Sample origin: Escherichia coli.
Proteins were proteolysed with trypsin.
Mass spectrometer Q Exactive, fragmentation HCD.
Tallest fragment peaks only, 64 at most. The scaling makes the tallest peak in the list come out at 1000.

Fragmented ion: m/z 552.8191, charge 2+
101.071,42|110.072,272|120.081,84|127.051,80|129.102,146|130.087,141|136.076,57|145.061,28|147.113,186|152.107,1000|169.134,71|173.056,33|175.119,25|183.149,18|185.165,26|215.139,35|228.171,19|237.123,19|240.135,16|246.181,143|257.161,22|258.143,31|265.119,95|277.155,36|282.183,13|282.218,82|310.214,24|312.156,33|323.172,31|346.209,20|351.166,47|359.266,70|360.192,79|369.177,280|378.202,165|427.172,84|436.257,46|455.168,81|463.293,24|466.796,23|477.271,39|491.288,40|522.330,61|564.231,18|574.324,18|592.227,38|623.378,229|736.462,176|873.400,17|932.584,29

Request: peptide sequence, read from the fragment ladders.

The precursor m/z of 552.8191 at charge 2+ translates to a neutral mass of 1103.624 Da.

Here is the y series, read from the C-terminus and starting from water plus a proton (19.018):
y1 147.113: +128.095 = K
y2 246.181: +99.068 = V
y3 359.266: +113.085 = L/I
y4 522.330: +163.064 = Y
y5 623.378: +101.048 = T
y6 736.462: +113.084 = L/I
y? 932.584: +196.122 = a gap (could be P + V, in either order)
Mass difference, last y ion to MH+: 172.05 = a gap (could be D + G, in either order)

b ions in order from the N-terminus, measured from a proton (1.007):
b2 173.056: +172.049 = a gap (could be D + G, in either order)
b? 369.177: +196.121 = a gap (could be P + V, in either order)

Combined: [gap 172.049][gap 196.121]LTYLVK. These steps give only the mass of each gap. L stands for leucine or isoleucine, which have the same mass.

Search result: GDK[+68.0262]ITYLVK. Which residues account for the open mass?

The gap of 172.049 is GD, calculated 172.048.
The gap of 196.121 is K[+68.0262], calculated 196.121.
Total: 1103.623 Da calculated, 1103.624 Da from the precursor.

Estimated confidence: near certain
Peak labels:
mz,ion
147.11,y(1)
246.18,y(2)
359.27,y(3)
522.33,y(4)
623.38,y(5)
736.46,y(6)
932.58,y(7)
466.80,y(7)²⁺
173.06,b(2)
369.18,b(3)
129.10,y(1)-H2O
130.09,y(1)-NH3
228.17,y(2)-H2O
351.17,b(3)-H2O
145.06,a(2)
360.19,int. ITY-H2O
378.20,int. ITY
477.27,int. TYLV
491.29,int. ITYL
574.32,int. K[+68.0262]ITY
136.08,imm Y